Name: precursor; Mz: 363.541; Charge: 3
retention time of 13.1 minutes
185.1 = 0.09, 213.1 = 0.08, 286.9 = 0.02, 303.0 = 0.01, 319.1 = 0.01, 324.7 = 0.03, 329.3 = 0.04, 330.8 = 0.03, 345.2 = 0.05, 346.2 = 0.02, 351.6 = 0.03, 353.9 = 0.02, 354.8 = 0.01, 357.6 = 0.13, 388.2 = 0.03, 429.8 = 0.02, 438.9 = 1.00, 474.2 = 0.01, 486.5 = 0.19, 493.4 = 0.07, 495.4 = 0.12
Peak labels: 388.2 -> y8²⁺; 438.9 -> y9²⁺; 495.4 -> y10²⁺; 213.1 -> b2; 429.8 -> y9-H2O²⁺; 486.5 -> y10-H2O²⁺; 185.1 -> a2; 357.6 -> precursor-H2O³⁺
Proposed sequence: VLTDAAASGKR (probable, 95%)
Share of listed intensity explained: 83% | Backbone bonds with an ion: 3 of 10

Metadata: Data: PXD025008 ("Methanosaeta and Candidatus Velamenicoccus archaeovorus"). The peptides come from proteins digested with trypsin. Spectra were recorded on LTQ Orbitrap Velos using CID fragmentation. Expect fragment mass errors of up to 0.5 m/z.